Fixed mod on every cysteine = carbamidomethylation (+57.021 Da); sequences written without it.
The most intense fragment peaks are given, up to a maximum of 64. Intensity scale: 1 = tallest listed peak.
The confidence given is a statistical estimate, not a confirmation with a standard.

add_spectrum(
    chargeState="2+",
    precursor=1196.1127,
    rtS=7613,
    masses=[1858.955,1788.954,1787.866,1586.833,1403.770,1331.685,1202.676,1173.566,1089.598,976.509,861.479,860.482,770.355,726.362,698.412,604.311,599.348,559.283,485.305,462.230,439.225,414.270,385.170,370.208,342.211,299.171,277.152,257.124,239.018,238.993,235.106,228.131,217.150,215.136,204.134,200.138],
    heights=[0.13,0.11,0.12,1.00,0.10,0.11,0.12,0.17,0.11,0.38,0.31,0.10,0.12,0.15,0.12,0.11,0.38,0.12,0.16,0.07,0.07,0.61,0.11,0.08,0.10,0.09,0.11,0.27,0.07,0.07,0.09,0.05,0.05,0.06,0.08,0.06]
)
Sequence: AANLYASNPSAELLDYVNAPIGK, probability 99%
Theoretical neutral mass: 2390.2118 Da
Precursor mass error: -0.4 ppm
Share of listed intensity explained: 73%
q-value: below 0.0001
From protein: hydroxyacid-oxoacid transhydrogenase (MEDL_51402, A0A8S3U136)
Residues the ladder does not order: A1-N3, S7-N8, P9-E12, P20-I21, G22-K23
Identified fragments: {"y2": 204.134, "internal-YA": 235.106, "b3": 257.124, "internal-LY": 277.152, "internal-ANL": 299.171, "a4": 342.211, "b4": 370.208, "internal-PSAE": 385.170, "y4": 414.270, "y5": 485.305, "y6": 599.348, "b6": 604.311, "y7": 698.412, "y8": 861.479, "y9": 976.509, "y10": 1089.598, "y11": 1202.676, "y15": 1586.833, "y18": 1858.955}

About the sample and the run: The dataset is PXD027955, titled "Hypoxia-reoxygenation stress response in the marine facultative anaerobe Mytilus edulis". The sample was obtained from Mytilus edulis. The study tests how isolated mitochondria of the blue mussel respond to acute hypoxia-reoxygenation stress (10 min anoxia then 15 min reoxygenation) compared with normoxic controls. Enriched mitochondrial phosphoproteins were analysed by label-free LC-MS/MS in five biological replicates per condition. The sample: material: digestive gland mitochondria; extract: phosphoprotein enrichment; treatment: hypoxia-reoxygenation (10 min anoxia, 15 min reoxygenation). Digest: trypsin. MS used: Q Exactive.